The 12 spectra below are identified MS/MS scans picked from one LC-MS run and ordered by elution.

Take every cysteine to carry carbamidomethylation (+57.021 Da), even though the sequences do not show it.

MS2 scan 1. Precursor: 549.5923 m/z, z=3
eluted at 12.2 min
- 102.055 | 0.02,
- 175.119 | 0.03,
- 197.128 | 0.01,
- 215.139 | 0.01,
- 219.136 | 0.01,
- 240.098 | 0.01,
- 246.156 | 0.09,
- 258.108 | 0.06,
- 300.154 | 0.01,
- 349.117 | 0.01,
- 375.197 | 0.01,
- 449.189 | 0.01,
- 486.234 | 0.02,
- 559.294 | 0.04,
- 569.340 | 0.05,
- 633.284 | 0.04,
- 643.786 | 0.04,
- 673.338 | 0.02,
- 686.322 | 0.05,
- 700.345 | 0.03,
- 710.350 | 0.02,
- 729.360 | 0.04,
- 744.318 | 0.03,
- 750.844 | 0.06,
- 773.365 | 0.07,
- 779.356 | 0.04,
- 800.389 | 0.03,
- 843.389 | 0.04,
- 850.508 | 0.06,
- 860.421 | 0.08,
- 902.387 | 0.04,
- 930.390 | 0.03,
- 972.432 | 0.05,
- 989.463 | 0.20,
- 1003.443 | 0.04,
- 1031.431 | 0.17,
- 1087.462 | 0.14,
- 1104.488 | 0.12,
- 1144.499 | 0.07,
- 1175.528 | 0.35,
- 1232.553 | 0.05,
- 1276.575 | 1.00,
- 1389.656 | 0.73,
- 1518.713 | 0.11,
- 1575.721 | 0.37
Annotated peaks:
102.055  imm. E
175.119  y(1)
197.128  int(LT-H2O)
215.139  int(LT)
240.098  b(3)-H2O
246.156  y(2)
258.108  b(3)
300.154  int(GEL)
375.197  y(3)
486.234  y(4)-H2O
633.284  y(5)
686.322  y(12)-H2O++
750.844  y(13)-H2O++
779.356  y(14)-H2O++
843.389  y(7)-NH3
860.421  y(7)
972.432  y(8)-NH3
989.463  y(8)
1087.462  y(9)-NH3
1104.488  y(9)
1175.528  y(10)
1276.575  y(11)
1389.656  y(12)
1518.713  y(13)
1575.721  y(14)
Shortlist:
1) AGELTADEAREEEAR (very high, 99%)
Modified residues: none
Mass error: +0.4 ppm
Backbone bonds with an ion: 12 of 14
Precursor neutral mass: 1645.755 Da

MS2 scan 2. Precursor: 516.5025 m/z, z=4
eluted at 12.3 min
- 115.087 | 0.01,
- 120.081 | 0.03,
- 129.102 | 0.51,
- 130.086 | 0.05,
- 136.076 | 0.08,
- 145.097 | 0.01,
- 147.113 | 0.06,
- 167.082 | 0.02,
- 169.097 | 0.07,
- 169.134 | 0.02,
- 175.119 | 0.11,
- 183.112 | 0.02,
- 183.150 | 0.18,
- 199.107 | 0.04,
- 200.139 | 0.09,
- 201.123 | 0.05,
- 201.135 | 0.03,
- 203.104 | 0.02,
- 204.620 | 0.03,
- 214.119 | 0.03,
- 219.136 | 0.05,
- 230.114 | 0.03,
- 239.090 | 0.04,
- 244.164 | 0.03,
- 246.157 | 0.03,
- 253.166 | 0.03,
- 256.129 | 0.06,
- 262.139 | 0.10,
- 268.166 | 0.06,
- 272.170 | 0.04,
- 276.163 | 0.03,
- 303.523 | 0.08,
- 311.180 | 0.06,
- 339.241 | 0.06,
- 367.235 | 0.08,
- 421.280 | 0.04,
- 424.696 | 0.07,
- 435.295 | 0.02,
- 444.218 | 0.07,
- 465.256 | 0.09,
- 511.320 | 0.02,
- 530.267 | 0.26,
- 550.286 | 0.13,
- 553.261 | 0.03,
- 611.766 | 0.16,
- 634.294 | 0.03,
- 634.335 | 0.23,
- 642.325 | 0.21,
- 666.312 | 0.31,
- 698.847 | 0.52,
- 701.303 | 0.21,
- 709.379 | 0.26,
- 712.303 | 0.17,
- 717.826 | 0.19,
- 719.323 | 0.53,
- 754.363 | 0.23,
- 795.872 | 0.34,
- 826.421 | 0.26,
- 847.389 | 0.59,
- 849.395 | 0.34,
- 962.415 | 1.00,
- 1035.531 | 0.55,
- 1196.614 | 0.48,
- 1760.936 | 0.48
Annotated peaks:
129.102  y(1)-H2O
130.086  y(1)-NH3
147.113  y(1)
183.112  b(2)-NH3
200.139  b(2)
262.139  y(2)
268.166  int(PIG)
367.235  int(PIGV)
611.766  y(10)++
642.325  int(PIGVM(+15.99)Q)
719.323  y(6)
847.389  y(7)
962.415  y(8)
Shortlist:
1) AKPIGVM(+15.99)QM(+15.99)LDQGERDDK (high, 90%)
Modified residues: oxidation on M7 and oxidation on M9
Mass error: -0.7 ppm
Backbone bonds with an ion: 7 of 17
Precursor neutral mass: 2061.981 Da

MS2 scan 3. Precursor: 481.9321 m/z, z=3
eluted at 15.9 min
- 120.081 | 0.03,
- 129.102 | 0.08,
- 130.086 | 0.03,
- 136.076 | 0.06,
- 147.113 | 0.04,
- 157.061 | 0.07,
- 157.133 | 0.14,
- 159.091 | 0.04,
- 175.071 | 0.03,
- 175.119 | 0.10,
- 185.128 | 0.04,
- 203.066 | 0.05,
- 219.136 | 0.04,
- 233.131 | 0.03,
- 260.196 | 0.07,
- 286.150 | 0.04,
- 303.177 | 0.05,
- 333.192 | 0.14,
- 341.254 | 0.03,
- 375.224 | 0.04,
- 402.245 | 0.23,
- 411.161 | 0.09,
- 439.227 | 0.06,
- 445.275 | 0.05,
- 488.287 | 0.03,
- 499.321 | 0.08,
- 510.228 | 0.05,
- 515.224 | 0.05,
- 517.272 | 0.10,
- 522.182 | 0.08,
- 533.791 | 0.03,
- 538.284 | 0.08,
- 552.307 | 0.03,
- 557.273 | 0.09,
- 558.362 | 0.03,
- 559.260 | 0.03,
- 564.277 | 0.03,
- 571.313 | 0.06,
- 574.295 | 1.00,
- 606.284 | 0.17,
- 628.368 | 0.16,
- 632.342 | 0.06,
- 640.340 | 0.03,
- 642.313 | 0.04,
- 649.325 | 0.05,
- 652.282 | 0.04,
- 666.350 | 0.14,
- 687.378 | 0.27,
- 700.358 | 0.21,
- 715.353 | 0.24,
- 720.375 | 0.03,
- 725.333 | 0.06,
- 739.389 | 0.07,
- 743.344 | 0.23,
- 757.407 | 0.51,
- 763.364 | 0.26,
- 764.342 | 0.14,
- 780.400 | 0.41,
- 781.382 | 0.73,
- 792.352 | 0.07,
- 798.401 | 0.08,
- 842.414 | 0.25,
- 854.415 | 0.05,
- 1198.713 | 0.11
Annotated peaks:
175.119  y(1)
286.150  y(2)-NH3
303.177  y(2)
341.254  b(3)
402.245  y(3)
499.321  b(5)
517.272  y(4)
557.273  y(5)-NH3
571.313  b(11)++
574.295  y(5)
628.368  b(6)
687.378  y(6)
757.407  b(7)
Shortlist:
1) KLVSAEEIGDVQR (very high, 99%)
Modified residues: none
Mass error: +1.1 ppm
Backbone bonds with an ion: 9 of 12
Precursor neutral mass: 1442.774 Da

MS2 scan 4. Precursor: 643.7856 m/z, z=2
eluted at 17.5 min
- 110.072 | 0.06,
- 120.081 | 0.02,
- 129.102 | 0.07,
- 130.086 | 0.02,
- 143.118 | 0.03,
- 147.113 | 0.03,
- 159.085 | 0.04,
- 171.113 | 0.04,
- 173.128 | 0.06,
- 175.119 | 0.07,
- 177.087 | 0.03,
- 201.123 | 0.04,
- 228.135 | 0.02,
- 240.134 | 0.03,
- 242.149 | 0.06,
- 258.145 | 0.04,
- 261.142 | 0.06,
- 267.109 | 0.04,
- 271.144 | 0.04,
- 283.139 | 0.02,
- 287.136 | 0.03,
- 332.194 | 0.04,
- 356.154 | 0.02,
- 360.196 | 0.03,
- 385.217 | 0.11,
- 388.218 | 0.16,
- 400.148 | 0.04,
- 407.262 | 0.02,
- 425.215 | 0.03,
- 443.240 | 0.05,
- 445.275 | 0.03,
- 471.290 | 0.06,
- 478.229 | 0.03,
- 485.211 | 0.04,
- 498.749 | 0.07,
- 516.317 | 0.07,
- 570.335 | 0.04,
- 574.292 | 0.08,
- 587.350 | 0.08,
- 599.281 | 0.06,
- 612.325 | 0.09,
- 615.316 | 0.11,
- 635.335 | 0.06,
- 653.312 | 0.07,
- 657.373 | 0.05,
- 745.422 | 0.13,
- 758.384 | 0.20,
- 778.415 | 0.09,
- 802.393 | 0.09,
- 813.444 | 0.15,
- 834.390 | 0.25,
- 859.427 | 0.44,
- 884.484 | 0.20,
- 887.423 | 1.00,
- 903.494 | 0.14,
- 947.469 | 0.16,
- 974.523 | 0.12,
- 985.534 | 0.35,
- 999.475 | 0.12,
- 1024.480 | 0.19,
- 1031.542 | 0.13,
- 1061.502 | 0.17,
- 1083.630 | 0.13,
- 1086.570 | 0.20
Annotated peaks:
110.072  imm. H
120.081  imm. F
385.217  b(3)
400.148  y(3)
758.384  b(6)
859.427  a(7)
887.423  b(7)
1024.480  b(8)
Shortlist:
1) LRDPFEEHED (high, 90%)
Modified residues: none
Mass error: -0.7 ppm
Backbone bonds with an ion: 4 of 9
Precursor neutral mass: 1285.557 Da

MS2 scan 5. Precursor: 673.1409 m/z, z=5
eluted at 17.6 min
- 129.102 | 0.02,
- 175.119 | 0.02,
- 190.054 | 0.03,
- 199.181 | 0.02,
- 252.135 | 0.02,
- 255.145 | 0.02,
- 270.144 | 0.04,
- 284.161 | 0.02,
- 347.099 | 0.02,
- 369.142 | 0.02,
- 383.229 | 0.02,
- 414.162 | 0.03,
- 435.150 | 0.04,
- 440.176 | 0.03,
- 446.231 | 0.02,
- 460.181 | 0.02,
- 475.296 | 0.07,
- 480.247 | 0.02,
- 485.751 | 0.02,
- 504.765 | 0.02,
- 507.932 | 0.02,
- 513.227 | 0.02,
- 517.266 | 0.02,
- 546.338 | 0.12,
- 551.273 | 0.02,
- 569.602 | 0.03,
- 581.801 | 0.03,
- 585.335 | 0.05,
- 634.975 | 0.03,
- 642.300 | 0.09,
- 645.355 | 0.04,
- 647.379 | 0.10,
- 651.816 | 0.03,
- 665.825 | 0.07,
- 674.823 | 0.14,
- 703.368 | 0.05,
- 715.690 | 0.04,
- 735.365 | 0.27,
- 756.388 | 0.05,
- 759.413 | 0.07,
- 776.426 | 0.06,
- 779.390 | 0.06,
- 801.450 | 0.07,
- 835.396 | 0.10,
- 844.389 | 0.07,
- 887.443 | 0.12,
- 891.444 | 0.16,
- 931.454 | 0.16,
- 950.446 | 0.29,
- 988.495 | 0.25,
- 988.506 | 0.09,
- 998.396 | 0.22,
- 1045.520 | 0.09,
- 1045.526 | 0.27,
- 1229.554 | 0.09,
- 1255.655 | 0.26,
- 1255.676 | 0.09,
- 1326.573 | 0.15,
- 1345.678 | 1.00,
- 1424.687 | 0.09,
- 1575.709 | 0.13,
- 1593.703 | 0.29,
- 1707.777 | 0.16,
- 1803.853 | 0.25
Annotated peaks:
129.102  y(1)-H2O
270.144  b(3)-H2O
383.229  b(4)-H2O
446.231  y(8)++
475.296  y(4)
480.247  int(PLGPD)
485.751  y(9)-H2O++
546.338  y(5)
647.379  y(6)
715.690  y(21)+++
735.365  b(22)+++
759.413  y(7)-NH3
776.426  y(7)
891.444  y(8)
988.506  y(9)
1045.520  b(21)-NH3++
1045.526  y(10)
1255.655  y(12)
1424.687  y(28)++
Shortlist:
1) VSTLIGYGSPNKADSHDVHGAPLGPDETAATRK (high, 90%)
Modified residues: none
Mass error: -0.5 ppm
Backbone bonds with an ion: 11 of 32
Precursor neutral mass: 3360.668 Da

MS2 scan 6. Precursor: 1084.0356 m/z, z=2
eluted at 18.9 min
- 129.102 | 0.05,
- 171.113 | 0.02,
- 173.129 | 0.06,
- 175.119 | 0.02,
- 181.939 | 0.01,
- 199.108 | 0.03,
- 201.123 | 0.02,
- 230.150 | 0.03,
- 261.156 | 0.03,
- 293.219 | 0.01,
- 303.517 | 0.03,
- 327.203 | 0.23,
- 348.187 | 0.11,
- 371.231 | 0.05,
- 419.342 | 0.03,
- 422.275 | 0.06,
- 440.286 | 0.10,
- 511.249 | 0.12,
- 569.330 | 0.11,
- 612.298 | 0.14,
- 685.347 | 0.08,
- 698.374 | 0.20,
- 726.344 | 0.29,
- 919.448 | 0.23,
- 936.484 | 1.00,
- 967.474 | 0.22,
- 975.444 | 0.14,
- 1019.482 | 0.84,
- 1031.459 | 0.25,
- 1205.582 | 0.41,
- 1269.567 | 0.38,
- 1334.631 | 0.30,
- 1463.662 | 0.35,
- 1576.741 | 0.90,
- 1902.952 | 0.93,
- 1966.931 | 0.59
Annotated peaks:
129.102  y(1)-H2O
173.129  a(2)
201.123  b(2)
261.156  y(2)
327.203  int(PTK)
348.187  y(3)
371.231  int(KLE)
440.286  int(PTKL)
511.249  y(4)
569.330  int(PTKLE)
612.298  y(5)
698.374  int(PTKLEE)
726.344  y(6)
919.448  y(8)-NH3
936.484  y(8)
975.444  y(17)-NH3++
1205.582  y(11)-CH4SO
1269.567  y(11)
1463.662  y(13)-CH4SO
1576.741  y(14)-CH4SO
1902.952  y(17)-CH4SO
1966.931  y(17)
Shortlist:
1) TVPTKLEEGEM(+15.99)PLNTYSNK (high, 90%)
Modified residues: oxidation on M11
Mass error: +2.4 ppm
Backbone bonds with an ion: 8 of 18
Precursor neutral mass: 2166.057 Da

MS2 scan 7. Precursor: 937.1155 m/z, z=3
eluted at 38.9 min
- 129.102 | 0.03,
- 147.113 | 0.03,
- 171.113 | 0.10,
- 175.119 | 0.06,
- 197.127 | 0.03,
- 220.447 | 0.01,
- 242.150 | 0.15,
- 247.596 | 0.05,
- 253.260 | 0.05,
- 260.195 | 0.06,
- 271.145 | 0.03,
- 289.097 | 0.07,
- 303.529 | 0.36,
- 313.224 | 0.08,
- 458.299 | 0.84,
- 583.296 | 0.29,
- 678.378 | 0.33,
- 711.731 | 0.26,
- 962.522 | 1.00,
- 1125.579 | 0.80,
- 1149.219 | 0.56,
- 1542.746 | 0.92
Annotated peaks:
129.102  y(1)-H2O
147.113  y(1)
171.113  b(2)
242.150  b(3)
260.195  y(2)
289.097  int(CQ)
458.299  y(4)
678.378  y(6)
962.522  y(9)
1125.579  y(10)
1542.746  y(13)
Shortlist:
1) LGAVDCTVHQSVCQEYGVQGYPTIK (high, 90%)
Modified residues: only the fixed ones
Mass error: +1.3 ppm
Backbone bonds with an ion: 9 of 24
Precursor neutral mass: 2808.325 Da

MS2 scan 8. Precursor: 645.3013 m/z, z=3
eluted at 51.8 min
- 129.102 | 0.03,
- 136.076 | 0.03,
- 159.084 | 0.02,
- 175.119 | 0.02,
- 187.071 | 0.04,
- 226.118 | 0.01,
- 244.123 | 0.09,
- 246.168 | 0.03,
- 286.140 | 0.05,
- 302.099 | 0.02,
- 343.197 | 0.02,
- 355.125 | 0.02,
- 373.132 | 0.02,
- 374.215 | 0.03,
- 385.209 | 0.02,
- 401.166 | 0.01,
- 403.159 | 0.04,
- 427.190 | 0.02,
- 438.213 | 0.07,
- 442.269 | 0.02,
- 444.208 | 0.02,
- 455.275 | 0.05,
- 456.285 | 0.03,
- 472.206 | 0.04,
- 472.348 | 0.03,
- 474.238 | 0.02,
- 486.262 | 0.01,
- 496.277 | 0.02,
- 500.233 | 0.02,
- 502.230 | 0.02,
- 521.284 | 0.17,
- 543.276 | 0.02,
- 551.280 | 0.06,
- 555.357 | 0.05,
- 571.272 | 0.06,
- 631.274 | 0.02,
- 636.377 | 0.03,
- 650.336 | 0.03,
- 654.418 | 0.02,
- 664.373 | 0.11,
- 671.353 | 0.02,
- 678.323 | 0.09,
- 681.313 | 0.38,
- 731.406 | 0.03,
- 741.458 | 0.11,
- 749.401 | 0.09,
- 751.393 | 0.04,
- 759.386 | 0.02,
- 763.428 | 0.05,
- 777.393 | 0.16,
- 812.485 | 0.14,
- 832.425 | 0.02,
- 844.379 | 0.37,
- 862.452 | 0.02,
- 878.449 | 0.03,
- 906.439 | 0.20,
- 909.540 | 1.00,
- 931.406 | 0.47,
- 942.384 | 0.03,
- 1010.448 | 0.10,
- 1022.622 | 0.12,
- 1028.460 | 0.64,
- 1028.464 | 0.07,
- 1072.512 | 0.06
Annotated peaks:
136.076  imm. Y
175.119  y(1)
374.215  y(3)
403.159  int(SWE)
502.230  int(SWEV)
521.284  y(4)
678.323  b(5)
681.313  y(5)
749.401  a(6)
759.386  b(6)-H2O
777.393  b(6)
844.379  y(6)
906.439  b(7)
931.406  y(7)
1010.448  y(8)-H2O
1028.464  y(8)
1072.512  b(9)-H2O
Shortlist:
1) KFSWEVEPSYCFQAR (very high, 99%)
Modified residues: only the fixed ones
Mass error: -0.4 ppm
Backbone bonds with an ion: 9 of 14
Precursor neutral mass: 1932.882 Da

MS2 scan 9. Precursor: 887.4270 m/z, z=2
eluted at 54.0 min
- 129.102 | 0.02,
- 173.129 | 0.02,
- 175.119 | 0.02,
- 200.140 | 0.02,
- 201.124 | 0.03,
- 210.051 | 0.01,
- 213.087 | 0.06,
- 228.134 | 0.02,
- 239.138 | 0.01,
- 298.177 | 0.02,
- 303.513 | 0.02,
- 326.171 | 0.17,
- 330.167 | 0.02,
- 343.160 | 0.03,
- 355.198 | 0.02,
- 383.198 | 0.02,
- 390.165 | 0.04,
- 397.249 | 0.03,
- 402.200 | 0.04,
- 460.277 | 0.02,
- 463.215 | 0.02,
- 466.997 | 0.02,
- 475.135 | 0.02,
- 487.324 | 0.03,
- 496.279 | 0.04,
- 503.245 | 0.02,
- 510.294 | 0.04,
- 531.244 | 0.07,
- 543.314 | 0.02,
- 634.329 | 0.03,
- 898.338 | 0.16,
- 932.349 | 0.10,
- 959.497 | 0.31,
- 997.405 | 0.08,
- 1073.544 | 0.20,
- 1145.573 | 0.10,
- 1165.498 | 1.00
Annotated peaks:
129.102  y(1)-H2O
213.087  int(PD)
326.171  int(LPD)
355.198  int(PAVS)
463.215  y(4)
510.294  b(5)
898.338  y(8)
997.405  y(9)
1165.498  y(11)
Shortlist:
1) ALPDIVPAVSGCMNDSK (high, 90%)
Modified residues: only the fixed ones
Mass error: -2.4 ppm
Backbone bonds with an ion: 5 of 16
Precursor neutral mass: 1772.839 Da

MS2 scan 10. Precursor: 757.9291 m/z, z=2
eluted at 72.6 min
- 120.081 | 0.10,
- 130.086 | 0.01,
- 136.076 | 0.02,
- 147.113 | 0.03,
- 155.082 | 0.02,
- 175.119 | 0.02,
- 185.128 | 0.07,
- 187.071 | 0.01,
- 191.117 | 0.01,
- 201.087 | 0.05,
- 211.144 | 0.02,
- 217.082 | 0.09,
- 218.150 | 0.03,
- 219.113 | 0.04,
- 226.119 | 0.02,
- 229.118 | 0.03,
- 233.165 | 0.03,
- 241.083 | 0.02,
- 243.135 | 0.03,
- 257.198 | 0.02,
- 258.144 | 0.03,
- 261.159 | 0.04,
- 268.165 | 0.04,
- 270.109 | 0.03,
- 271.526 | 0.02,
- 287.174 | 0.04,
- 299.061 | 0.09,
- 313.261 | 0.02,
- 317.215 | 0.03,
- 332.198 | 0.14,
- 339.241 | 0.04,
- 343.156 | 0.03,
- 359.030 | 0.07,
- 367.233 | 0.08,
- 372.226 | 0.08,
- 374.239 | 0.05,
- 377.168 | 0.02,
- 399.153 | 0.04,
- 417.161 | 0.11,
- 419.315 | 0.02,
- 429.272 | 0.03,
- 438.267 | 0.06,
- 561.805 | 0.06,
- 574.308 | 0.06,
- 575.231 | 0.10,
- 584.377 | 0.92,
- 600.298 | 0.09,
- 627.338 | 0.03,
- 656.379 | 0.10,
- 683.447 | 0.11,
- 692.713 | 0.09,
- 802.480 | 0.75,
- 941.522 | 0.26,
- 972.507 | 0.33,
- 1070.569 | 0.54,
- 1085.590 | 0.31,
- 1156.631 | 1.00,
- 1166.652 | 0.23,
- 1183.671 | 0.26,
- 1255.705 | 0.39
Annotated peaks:
120.081  imm. F
130.086  y(1)-NH3
147.113  y(1)
185.128  b(2)
218.150  y(2)
268.165  int(PGL)
317.215  y(3)
332.198  b(3)
367.233  int(VPGL)
438.267  int(PGLVA)
584.377  y(6)
683.447  y(7)
941.522  y(9)
1070.569  y(10)
1166.652  y(11)-NH3
1183.671  y(11)
Shortlist:
1) IAFLEEEVPGLVAK (very high, 98%)
Modified residues: none
Mass error: +2.9 ppm
Backbone bonds with an ion: 9 of 13
Precursor neutral mass: 1513.844 Da
Probably mixed in: IGSVENIPAFIAGVK/2 at m/z 757.93, with b(3) 258.144, y(4) 374.239, b(6) 600.298, y(8) 802.480

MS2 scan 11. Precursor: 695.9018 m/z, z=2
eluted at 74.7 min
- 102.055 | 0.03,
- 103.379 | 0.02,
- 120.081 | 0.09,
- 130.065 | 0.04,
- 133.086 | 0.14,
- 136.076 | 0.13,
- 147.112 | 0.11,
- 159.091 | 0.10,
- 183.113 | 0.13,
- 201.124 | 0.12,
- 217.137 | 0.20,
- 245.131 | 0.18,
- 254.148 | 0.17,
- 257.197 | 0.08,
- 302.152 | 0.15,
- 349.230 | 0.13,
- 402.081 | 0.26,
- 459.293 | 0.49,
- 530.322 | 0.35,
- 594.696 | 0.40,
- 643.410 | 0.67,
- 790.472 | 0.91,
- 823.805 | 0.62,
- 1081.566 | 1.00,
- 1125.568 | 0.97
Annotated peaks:
102.055  imm. E
120.081  imm. F
147.112  y(1)
183.113  b(2)-H2O
201.124  b(2)
254.148  b(3)-H2O
459.293  y(5)
530.322  y(6)
643.410  y(7)
790.472  y(8)
Shortlist:
1) LSATEVFLAGALAK (high, 90%)
Modified residues: none
Mass error: +1.6 ppm
Backbone bonds with an ion: 6 of 13
Precursor neutral mass: 1389.789 Da

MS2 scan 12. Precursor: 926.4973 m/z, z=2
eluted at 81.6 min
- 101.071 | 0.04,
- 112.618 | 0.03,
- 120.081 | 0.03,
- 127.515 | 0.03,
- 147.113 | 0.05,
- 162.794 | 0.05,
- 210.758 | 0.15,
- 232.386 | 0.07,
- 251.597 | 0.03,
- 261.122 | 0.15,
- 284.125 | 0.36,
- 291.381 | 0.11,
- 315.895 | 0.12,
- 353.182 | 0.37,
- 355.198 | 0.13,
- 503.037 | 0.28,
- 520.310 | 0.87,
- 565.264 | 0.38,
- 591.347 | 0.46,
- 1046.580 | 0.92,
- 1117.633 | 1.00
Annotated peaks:
101.071  imm. Q
147.113  y(1)
261.122  int(PY)
284.125  int(PDA)
353.182  b(3)
520.310  y(4)
565.264  b(5)
591.347  y(5)
1046.580  y(9)
1117.633  y(10)
Shortlist:
1) (-17.03)-QLQPDAVALDVQAPYIK (high, 90%)
Modified residues: cyclisation to pyroglutamate on the N-terminus
Mass error: +1.2 ppm
Backbone bonds with an ion: 7 of 16
Precursor neutral mass: 1850.980 Da

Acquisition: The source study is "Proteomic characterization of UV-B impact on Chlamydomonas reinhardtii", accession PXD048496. This sample is of Chlamydomonas reinhardtii origin. Sample details: material: cells, membrane-enriched pellet; treatment: control (UV-B blocked); time: 16 h; medium: High Salt Medium. The peptides result from digestion with trypsin. Mass spectrometer used: Q Exactive HF.